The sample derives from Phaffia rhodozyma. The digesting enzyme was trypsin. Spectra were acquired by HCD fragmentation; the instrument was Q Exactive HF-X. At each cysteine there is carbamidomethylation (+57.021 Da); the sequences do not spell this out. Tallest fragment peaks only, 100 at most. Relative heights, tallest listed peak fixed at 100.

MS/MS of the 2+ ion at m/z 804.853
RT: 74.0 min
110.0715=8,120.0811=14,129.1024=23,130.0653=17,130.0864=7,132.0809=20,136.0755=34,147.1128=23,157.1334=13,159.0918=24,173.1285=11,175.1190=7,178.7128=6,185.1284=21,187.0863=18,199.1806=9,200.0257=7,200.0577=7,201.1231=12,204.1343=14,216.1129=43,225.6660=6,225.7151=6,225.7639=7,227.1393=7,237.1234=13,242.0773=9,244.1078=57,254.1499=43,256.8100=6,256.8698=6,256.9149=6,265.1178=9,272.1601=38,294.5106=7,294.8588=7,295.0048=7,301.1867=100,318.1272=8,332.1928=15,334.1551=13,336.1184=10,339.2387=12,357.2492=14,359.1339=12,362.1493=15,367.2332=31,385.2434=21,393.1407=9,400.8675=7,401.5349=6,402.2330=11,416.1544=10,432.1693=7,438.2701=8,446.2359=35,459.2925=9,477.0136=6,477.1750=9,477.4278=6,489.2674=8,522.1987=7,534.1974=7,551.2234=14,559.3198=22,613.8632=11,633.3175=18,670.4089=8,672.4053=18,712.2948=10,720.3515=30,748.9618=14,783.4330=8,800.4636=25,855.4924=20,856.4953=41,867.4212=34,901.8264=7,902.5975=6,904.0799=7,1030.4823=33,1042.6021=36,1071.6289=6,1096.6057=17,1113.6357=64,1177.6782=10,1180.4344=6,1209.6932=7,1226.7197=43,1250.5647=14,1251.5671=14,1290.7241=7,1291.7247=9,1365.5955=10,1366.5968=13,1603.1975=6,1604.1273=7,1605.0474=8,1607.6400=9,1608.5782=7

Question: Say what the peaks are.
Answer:
y1	147.1128
y2	204.1343
y3	301.1867
y4	402.2330
y5	489.2674
y7	633.3175
y8	720.3515
y9	867.4212
y10	1030.4823
y12	1250.5647
y13	1365.5955
b2	244.1078
b3	359.1339
b4	416.1544
y1-H2O	129.1024
y1-NH3	130.0864
a2	216.1129
N[Deamidated]GY internal	336.1184
WN[Deamidated]GY internal	522.1987
immonium F	120.0811
immonium Y	136.0755
immonium W	159.0918
y12+i	1251.5671
y13+i	1366.5968

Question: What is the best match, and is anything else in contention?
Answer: GWN[Deamidated]GYYFSGSSTPGK, 99%

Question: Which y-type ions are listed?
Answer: y1, y2, y3, y4, y5, y7, y8, y9, y10, y12 and y13.

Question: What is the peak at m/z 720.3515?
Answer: m/z 720.3515 is identified as y8, representing the last 8 residues (SGSSTPGK), charge 1+.